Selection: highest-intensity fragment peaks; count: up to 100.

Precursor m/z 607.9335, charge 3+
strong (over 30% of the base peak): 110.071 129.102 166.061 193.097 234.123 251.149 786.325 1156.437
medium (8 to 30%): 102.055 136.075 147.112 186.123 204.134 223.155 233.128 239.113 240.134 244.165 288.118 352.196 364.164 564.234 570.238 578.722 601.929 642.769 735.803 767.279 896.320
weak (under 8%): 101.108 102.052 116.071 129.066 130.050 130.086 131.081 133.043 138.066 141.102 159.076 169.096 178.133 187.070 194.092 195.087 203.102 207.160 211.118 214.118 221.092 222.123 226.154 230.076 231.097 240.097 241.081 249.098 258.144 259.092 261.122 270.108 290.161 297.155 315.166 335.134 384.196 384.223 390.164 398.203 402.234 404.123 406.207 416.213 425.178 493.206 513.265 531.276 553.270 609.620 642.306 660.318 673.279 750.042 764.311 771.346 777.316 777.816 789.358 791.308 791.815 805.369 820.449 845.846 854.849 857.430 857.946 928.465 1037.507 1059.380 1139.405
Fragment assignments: nothing assigned
Interpretation: not identified

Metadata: Source organism: Homo sapiens. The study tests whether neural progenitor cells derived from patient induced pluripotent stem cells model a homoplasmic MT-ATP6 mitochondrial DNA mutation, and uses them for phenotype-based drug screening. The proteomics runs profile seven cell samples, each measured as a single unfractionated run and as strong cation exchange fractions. Conditions of this sample: method: strong cation exchange fractionation; extract: strong cation exchange peptide fraction; fraction: SCX fraction X. enzyme=trypsin. Dissociation method: HCD.